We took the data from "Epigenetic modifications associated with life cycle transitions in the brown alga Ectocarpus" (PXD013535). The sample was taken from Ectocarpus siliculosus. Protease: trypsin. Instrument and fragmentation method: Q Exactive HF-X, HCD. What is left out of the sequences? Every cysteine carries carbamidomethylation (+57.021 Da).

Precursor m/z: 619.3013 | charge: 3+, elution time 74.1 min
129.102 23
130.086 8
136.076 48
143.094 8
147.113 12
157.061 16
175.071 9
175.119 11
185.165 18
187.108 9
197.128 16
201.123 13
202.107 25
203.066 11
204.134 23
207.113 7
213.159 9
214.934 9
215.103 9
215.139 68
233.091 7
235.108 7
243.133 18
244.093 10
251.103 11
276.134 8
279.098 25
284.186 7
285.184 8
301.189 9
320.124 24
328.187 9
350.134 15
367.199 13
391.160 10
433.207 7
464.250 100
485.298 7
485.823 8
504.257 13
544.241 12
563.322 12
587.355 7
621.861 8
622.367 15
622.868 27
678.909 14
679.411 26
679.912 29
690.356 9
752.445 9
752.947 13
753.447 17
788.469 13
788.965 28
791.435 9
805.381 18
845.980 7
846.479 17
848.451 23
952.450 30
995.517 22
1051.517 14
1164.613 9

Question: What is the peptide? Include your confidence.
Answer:
1) SDFQDVLVFDSVHYGK (confidence 0.99)

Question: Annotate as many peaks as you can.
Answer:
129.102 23 y1-H2O
130.086 8 y1-NH3
136.076 48 immonium Y
143.094 8 unassigned
147.113 12 y1
157.061 16 unassigned
175.071 9 a2
175.119 11 unassigned
185.165 18 unassigned
187.108 9 y2-NH3
197.128 16 unassigned
201.123 13 unassigned
202.107 25 unassigned
203.066 11 b2
204.134 23 y2
207.113 7 unassigned
213.159 9 unassigned
214.934 9 unassigned
215.103 9 unassigned
215.139 68 unassigned
233.091 7 unassigned
235.108 7 unassigned
243.133 18 unassigned
244.093 10 unassigned
251.103 11 unassigned
276.134 8 unassigned
279.098 25 unassigned
284.186 7 unassigned
285.184 8 unassigned
301.189 9 unassigned
320.124 24 unassigned
328.187 9 internal DVL
350.134 15 b3
367.199 13 y3
391.160 10 internal DFQ
433.207 7 unassigned
464.250 100 unassigned
485.298 7 unassigned
485.823 8 unassigned
504.257 13 y4
544.241 12 unassigned
563.322 12 unassigned
587.355 7 unassigned
621.861 8 unassigned
622.367 15 unassigned
622.868 27 unassigned
678.909 14 unassigned
679.411 26 unassigned
679.912 29 unassigned
690.356 9 y6
752.445 9 unassigned
752.947 13 unassigned
753.447 17 unassigned
788.469 13 unassigned
788.965 28 unassigned
791.435 9 unassigned
805.381 18 b7
845.980 7 unassigned
846.479 17 unassigned
848.451 23 unassigned
952.450 30 y8
995.517 22 unassigned
1051.517 14 b9
1164.613 9 y10